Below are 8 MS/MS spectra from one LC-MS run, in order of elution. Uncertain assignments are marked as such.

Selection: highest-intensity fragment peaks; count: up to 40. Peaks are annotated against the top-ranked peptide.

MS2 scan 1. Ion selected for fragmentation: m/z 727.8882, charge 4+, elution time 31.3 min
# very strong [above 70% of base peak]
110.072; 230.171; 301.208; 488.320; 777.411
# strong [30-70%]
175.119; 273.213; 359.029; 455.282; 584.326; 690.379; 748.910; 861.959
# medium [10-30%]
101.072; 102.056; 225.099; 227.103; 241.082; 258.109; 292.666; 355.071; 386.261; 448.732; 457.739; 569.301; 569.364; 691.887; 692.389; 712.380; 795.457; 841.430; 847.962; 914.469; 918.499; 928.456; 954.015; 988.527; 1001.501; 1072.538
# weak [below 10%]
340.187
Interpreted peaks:
- 230.17: cleaved tag
- 110.07: imm. H
- 301.21: b1+
- 488.32: y4+
- 777.41: y7+
- 584.33: b4+
- 175.12: y1+
- 748.91: b10++
- 861.96: b12++
- 273.21: a1+
- 455.28: b3+
- 690.38: y6+
- 227.10: internal PE
- 712.38: b5+
- 1001.50: y9+
- 1072.54: y10+
- 914.47: y8+
- 569.36: internal PK(+229.16)N
- 841.43: b6+
- 225.10: internal SH
- 258.11: internal EQ
- 692.39: b9++ iso1
- 928.46: b7+
- 448.73: y8-H2O++
- 988.53: b15-H2O++
- 457.74: y8++
- 954.02: b14++
- 691.89: b9++
- 102.06: imm. E
- 795.46: internal PK(+229.16)NPE
- 918.50: b13++
- 101.07: imm. Q
- 340.19: internal PEI
Interpretation: (+229.16)-APGEQESPK(+229.16)NPEIASHSSDSLLR picked at isotope +1 (prob. 99%)

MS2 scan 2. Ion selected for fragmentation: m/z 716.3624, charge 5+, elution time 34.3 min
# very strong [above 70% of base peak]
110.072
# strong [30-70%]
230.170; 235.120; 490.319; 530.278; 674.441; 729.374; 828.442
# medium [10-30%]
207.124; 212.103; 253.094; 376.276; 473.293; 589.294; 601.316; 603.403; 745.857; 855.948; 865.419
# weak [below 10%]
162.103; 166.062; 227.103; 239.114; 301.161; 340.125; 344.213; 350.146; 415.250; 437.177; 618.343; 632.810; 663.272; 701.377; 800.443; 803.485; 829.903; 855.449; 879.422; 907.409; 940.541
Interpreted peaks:
- 110.07: imm. H
- 729.37: b5+
- 230.17: cleaved tag
- 530.28: b3+
- 674.44: y4+
- 490.32: y2+
- 235.12: internal PH
- 828.44: b6+
- 376.28: y1+
- 603.40: y3+
- 601.32: b4+
- 212.10: internal PN
- 253.09: internal HD
- 865.42: b15++
- 473.29: y2-NH3+
- 207.12: internal PH-CO
- 745.86: b12++
- 855.95: y13++ iso1
- 589.29: b9++
- 350.15: internal PHD
- 855.45: y13++
- 415.25: b2+
- 800.44: a6+
- 344.21: b1+
- 940.54: y6+
- 227.10: internal PE
- 632.81: b10++
- 701.38: a5+
- 879.42: b23+++
- 663.27: internal PHDSPE
- 803.49: y5+
- 829.90: b14++
- 340.13: internal HDS
- 437.18: internal PHDS
Interpretation: (+229.16)-NADAQVPHDSPEPAAHPNLC(+57.02)GIDHEALNK(+229.16) picked at isotope +2 (prob. 98%)

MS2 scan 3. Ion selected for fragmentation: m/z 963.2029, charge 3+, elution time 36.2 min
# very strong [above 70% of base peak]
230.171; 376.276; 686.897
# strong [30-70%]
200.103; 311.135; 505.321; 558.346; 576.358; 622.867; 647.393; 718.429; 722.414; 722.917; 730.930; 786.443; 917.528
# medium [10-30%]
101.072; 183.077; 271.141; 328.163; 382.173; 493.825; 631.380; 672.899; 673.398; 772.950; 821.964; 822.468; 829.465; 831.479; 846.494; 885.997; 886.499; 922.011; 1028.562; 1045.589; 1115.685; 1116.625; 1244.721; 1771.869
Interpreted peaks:
- 686.90: b8++
- 230.17: cleaved tag
- 376.28: y1+
- 647.39: y4+
- 722.92: b9++ iso1
- 786.44: b10++
- 718.43: y5+
- 576.36: y3+
- 622.87: b7++
- 722.41: b9++
- 505.32: y2+
- 558.35: b6++
- 200.10: internal QA
- 917.53: y7+
- 886.50: b12++ iso1
- 886.00: b12++
- 846.49: y6+
- 829.47: y6-NH3+
- 822.47: b11++ iso1
- 1045.59: y8+
- 271.14: internal AQA
- 1028.56: y8-NH3+
- 1244.72: b7+
- 101.07: imm. Q
- 328.16: internal QAQ
- 1116.63: y9+
- 493.83: b5++
- 821.96: b11++
- 1115.69: b6+
Interpretation: (+229.16)-LK(+229.16)QSAEEQAQAQAQAQAAAEK(+229.16) picked at isotope +1 (prob. 90%)

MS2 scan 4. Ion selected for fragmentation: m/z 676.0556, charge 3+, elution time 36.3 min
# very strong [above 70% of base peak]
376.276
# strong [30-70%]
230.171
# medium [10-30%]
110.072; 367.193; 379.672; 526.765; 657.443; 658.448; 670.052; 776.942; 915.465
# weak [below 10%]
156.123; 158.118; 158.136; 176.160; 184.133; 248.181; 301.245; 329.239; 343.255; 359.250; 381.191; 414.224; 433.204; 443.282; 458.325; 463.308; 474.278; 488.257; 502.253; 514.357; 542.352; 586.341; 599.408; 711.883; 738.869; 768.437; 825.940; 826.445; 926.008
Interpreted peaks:
- 376.28: y1+
- 230.17: cleaved tag
- 670.05: precursor-H2O+++
- 542.35: b3+
- 826.45: b10++ iso1
- 329.24: b1+
- 474.28: y2-NH3+
- 514.36: a3+
- 768.44: b9++
- 443.28: b2+
- 711.88: b8++
- 301.25: a1+
- 825.94: b10++
- 359.25: y1-NH3+
Interpretation: (+229.16)-VNVVEQEK(+229.16)IDK(+229.16) plus a calcium ion in place of two protons (+37.947 Da), site not determined (prob. 90%)

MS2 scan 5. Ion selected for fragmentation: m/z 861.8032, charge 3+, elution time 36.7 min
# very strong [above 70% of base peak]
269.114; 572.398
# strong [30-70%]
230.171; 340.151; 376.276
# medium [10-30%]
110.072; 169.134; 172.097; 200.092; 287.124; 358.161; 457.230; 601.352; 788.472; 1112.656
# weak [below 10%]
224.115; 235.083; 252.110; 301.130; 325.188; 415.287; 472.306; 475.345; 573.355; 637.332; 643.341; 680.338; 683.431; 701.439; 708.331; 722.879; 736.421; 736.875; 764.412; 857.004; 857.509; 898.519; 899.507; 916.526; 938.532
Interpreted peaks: no assignments
Interpretation: unassigned

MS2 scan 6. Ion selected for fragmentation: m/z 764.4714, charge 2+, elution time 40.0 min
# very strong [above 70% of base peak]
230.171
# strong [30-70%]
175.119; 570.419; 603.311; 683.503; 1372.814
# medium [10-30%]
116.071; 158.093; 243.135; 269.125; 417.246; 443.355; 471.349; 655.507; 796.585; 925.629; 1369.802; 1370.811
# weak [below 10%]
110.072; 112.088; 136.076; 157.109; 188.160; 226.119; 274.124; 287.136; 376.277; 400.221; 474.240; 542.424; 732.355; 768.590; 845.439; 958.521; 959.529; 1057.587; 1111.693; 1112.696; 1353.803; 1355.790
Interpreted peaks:
- 230.17: cleaved tag
- 175.12: y1+
- 570.42: b3+
- 603.31: y5+
- 683.50: b4+
- 471.35: b2+
- 417.25: y3+
- 243.14: internal LE
- 796.59: b5+
- 158.09: y1-NH3+
- 443.36: a2+
- 925.63: b6+
- 655.51: a4+
- 1057.59: y9+
- 845.44: y7+
- 400.22: y3-NH3+
- 732.36: y6+
- 287.14: y2-NH3+
- 542.42: a3+
- 112.09: imm. R-NH3
- 157.11: y1-H2O+
- 1112.70: b8+ iso1
- 1111.69: b8+
- 959.53: y8+ iso1
- 768.59: a5+
- 958.52: y8+
Interpretation: (+229.16)-KLVILEGELER (prob. 50%); else K(+229.16)LVILEGELER (prob. 50%)
Same sequence; the site is what is uncertain.

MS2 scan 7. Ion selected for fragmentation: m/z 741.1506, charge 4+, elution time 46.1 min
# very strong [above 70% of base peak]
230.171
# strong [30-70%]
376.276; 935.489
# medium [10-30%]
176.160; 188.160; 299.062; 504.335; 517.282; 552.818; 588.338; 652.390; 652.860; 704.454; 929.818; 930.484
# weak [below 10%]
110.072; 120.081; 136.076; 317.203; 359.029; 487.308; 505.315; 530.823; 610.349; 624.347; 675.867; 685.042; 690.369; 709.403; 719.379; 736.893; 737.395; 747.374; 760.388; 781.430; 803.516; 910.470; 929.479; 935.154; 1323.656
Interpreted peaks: no assignments
Interpretation: not identified

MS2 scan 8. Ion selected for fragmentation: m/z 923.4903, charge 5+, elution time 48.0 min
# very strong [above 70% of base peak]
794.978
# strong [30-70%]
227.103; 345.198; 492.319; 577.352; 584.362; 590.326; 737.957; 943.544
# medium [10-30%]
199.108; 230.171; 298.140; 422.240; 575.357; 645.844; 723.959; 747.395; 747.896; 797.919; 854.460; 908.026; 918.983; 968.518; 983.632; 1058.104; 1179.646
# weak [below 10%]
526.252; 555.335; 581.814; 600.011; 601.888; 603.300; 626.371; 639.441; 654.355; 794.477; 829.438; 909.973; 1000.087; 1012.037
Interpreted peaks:
- 794.98: b11++
- 492.32: b5++
- 590.33: y9++
- 345.20: b1+
- 577.35: y4+
- 584.36: b7++
- 943.54: b14++
- 227.10: internal PE
- 737.96: b10++
- 230.17: cleaved tag
- 298.14: internal PEA
- 918.98: y14++
- 908.03: b13++
- 854.46: y13++
- 422.24: internal PPIN
- 797.92: y12++
- 575.36: b7-H2O++
- 983.63: b5+
- 199.11: internal PE-CO
- 1179.65: y9+
- 747.90: y11++ iso1
- 968.52: y15++
- 645.84: y10-NH3++
- 747.40: y11++
- 639.44: internal PIAK(+229.16)
- 1000.09: b15++
- 581.81: y9-NH3++
- 526.25: internal PEAID
- 603.30: internal PPRHD
- 1012.04: y16++
- 829.44: y6+
- 555.34: b3+
- 626.37: b4+
- 909.97: y14-H2O++
- 654.36: y10++
Interpretation: (+229.16)-DPIAK(+229.16)PSPPINPEAIDTTC(+57.02)NSVELTWQPPRHDGGSK(+229.16) picked at isotope +1 (prob. 95%)

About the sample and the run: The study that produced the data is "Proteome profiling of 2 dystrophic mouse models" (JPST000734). The material is from Mus musculus. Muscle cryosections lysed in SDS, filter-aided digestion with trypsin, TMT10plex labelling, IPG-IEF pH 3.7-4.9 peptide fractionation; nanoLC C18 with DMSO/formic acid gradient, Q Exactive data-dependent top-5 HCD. Sample conditions: strain: C57BL/6 background; material: tibialis anterior muscle; health: mixed: healthy and Duchenne muscular dystrophy models; time: 80 weeks of age; multiplexed genotypes: wild type, mdx, mdx52 (3 mice each); fraction: IEF fraction 67. Protease for the digest: trypsin. The peptide ions were fragmented by HCD; the mass spectrometer was Q Exactive.